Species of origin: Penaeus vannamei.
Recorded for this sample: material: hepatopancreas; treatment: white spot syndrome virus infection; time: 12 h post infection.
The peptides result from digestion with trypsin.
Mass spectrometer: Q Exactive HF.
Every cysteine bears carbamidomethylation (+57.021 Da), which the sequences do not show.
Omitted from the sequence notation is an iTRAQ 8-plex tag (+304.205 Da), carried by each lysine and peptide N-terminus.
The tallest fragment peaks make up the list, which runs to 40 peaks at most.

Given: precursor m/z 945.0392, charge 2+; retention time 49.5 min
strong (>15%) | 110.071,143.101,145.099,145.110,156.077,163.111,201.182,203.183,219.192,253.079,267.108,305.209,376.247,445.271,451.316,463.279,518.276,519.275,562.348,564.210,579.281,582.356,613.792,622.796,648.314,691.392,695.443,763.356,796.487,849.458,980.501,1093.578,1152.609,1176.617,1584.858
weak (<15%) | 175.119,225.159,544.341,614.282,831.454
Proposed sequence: ASVEGTMITLMK
Posterior probability: 0.99
Modifications: only the fixed ones | Elemental formula: C68[13C]14H145N19[15N]2O24S2 | Theoretical neutral mass: 1888.0623 Da | Mass error: +0.8 ppm | Backbone bonds with an ion: 10 of 11 | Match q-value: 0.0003 | Organism: Penaeus vannamei | Order taken from the database: G5-T6
Matched peaks:
- 305.209: intact tag
- 376.247: b1
- 445.271: b2-18
- 451.316: y1
- 463.279: b2
- 544.341: b3-18
- 562.348: b3
- 582.356: y2
- 691.392: b4
- 695.443: y3
- 796.487: y4
- 831.454: b6-18
- 849.458: b6
- 980.501: b7
- 1093.578: b8
- 1176.617: b9-18